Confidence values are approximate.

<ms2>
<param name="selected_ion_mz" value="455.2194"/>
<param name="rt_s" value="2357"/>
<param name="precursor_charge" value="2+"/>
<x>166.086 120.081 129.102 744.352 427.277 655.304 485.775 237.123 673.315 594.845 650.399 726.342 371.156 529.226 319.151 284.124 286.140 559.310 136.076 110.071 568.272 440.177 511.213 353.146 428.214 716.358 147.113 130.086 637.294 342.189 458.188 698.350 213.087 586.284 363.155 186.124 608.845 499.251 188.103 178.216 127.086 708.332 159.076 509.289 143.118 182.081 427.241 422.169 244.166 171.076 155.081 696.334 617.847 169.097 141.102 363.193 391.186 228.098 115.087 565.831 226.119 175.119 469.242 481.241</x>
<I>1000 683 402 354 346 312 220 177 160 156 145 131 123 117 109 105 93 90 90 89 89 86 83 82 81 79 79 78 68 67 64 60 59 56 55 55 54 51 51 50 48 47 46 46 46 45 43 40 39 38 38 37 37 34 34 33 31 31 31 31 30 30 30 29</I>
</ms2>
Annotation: y1 at 166.086 | y2 at 237.123 | b4 at 428.214 | b5 at 499.251 | b6 at 586.284 | b7 at 673.315 | b8 at 744.352 | b5-H2O at 481.241 | b6-H2O at 568.272 | b7-H2O at 655.304 | b8-H2O at 726.342 | a8 at 716.358 | int. AS at 159.076 | int. PD at 213.087 | int. PDA at 284.124 | int. SPDA at 371.156 | int. PDASS at 458.188 | int. PDASSA at 529.226 | F immonium at 120.081
Candidates, best first:
1. KSPDASSAF (prob. 99%)
Mods: none
Chemical formula: C39H60N10O15
Calculated mass: 908.4240 Da
Intensity explained: 52%
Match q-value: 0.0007
From protein: mRNA export factor GLE1 (GLE1, Q53GS7)
Residues: 87-95
Protein's organism: Homo sapiens
Residues whose order the peaks leave open: K1-D4

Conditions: Organism: Homo sapiens. Experimental condition: extract: HLA-I bound peptides (immunoprecipitation). The peptides went into the measurement without being digested by a protease. Mass spectrometer Orbitrap Fusion Lumos, fragmentation HCD.